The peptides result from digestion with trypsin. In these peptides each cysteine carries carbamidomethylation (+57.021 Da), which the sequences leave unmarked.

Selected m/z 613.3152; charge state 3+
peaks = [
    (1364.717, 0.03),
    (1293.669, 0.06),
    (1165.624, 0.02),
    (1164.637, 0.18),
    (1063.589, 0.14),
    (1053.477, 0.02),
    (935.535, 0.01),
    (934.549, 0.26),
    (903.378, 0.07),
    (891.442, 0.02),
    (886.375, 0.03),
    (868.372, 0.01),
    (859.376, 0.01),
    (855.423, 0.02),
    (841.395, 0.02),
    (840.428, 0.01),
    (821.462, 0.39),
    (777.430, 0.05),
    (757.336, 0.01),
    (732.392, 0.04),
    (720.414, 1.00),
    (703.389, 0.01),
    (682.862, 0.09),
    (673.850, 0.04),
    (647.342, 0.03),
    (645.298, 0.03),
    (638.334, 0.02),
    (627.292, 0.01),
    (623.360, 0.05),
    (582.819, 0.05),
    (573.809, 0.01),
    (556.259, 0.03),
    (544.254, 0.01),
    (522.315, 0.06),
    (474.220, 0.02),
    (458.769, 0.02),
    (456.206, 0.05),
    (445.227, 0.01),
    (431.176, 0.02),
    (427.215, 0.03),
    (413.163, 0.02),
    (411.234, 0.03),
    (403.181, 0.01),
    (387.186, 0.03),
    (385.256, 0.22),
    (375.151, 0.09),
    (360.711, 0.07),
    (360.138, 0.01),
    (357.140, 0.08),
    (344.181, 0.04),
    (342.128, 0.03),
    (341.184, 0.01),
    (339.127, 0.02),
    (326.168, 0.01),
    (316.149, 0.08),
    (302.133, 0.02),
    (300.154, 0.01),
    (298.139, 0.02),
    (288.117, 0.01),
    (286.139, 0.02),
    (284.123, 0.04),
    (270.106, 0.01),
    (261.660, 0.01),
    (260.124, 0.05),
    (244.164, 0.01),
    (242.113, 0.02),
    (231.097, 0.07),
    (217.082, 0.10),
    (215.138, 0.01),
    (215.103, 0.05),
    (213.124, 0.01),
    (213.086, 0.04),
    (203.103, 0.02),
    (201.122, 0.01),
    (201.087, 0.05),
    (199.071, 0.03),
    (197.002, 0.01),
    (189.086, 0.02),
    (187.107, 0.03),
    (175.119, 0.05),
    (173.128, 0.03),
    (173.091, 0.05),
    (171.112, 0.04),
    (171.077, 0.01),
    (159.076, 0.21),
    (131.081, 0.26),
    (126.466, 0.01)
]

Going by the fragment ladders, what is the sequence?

Precursor m/z 613.3152, charge 3+, neutral mass 1836.924 Da.

y series, read from the C-terminus, beginning at water plus a proton (19.018):
y1 175.119: +156.101 = R
y3 385.256: +210.137 = a gap (could be L/I + P, in either order)
y4 522.315: +137.059 = H
y5 623.360: +101.045 = T
y6 720.414: +97.054 = P
y7 821.462: +101.048 = T
y8 934.549: +113.087 = L/I
y9 1063.589: +129.040 = E
y10 1164.637: +101.048 = T
y11 1293.669: +129.032 = tentatively E
y12 1364.717: +71.048 = A
Step from the final y ion to the whole peptide (MH+): 473.21 = a gap (residues unknown)

For the b series, read from the N-terminus and start from a proton (1.007):
b2 159.076: +158.069 = a gap (could be A + S, or G + T, in either order)
b3 260.124: +101.048 = T
b4 375.151: +115.027 = D
b5 474.220: +99.069 = V

From these steps alone: <gap 158.069>TDVA<gap 129.032>TELTPTH<gap 210.137>R. L = Leu or Ile.

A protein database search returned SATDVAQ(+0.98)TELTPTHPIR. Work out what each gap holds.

158.069 = SA (calculated 158.069)
129.032 = Q(+0.98) (calculated 129.043)
210.137 = PI (calculated 210.137)
The peptide's calculated mass is 1836.922 Da.

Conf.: high
Fragment matches: 131.081 [a2] | 159.076 [b2] | 171.112 [VA internal] | 173.091 [AT internal] | 175.119 [y1] | 187.107 [DV-CO internal] | 189.086 [TD-CO internal] | 199.071 [TD-H2O internal] | 201.087 [AQ(+0.98) internal] | 203.103 [Q(+0.98)T-CO internal] | 213.086 [Q(+0.98)T-H2O internal] | 215.103 [DV internal] | 215.138 [LT internal] | 217.082 [TD internal] | 231.097 [Q(+0.98)T internal] | 242.113 [b3-H2O] | 260.124 [b3] | 261.660 [y4(2+)] | 270.106 [ATD-H2O internal] | 284.123 [AQ(+0.98)T-H2O internal] | 286.139 [DVA internal] | 288.117 [ATD internal] | 298.139 [TDV-H2O internal] | 300.154 [VAQ(+0.98) internal] | 302.133 [AQ(+0.98)T internal] | 316.149 [TDV internal] | 326.168 [TEL-H2O internal] | 342.128 [Q(+0.98)TE-H2O internal] | 344.181 [TEL internal] | 357.140 [b4-H2O] | 360.138 [Q(+0.98)TE internal] | 360.711 [y6(2+)] | 375.151 [b4] | 385.256 [y3] | 387.186 [ATDV internal] | 411.234 [y7(2+)] | 431.176 [AQ(+0.98)TE internal] | 445.227 [TELT internal] | 456.206 [b5-H2O] | 458.769 [y8-H2O(2+)] | 474.220 [b5] | 522.315 [y4] | 582.819 [y10(2+)] | 623.360 [y5] | 638.334 [y11-H2O(2+)] | 647.342 [y11(2+)] | 673.850 [y12-H2O(2+)] | 682.862 [y12(2+)] | 703.389 [y6-NH3] | 720.414 [y6] | 732.392 [y13(2+)] | 757.336 [b8-H2O] | 821.462 [y7] | 840.428 [y15(2+)] | 886.375 [b9-H2O] | 934.549 [y8] | 1063.589 [y9] | 1164.637 [y10] | 1293.669 [y11] | 1364.717 [y12]